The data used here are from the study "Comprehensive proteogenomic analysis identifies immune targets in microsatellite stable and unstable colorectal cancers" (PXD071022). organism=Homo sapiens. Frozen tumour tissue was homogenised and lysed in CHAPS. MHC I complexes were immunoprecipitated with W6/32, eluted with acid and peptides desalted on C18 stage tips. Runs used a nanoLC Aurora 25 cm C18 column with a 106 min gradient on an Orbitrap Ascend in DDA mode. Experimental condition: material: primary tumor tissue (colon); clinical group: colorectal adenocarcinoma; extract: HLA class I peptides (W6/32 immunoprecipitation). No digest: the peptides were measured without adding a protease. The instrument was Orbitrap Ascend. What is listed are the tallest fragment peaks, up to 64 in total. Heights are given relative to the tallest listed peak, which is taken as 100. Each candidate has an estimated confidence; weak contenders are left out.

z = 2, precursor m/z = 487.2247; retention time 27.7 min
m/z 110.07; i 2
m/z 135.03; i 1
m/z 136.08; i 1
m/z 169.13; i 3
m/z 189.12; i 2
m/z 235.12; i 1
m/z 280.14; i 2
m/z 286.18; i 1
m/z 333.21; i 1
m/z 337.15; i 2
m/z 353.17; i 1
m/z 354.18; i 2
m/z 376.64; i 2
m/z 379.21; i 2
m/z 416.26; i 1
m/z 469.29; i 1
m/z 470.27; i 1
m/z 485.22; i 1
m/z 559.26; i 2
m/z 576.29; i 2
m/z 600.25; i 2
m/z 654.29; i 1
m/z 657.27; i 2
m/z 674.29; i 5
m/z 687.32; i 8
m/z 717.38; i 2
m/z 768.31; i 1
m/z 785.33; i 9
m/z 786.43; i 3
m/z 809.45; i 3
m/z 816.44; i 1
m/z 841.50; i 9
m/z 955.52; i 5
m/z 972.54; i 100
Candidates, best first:
#1 MPQQDGQVA (0.90)
Mods: none | Theoretical neutral mass: 972.4335 Da | Backbone bonds with an ion: 4 of 8 | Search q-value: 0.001 | Stretches of unproven order: M1-Q4, V8-A9
Ions assigned: 785.33 -> b7 | 189.12 -> y2 | 600.25 -> b5 | 657.27 -> b6 | 768.31 -> b7-NH3 | 485.22 -> b4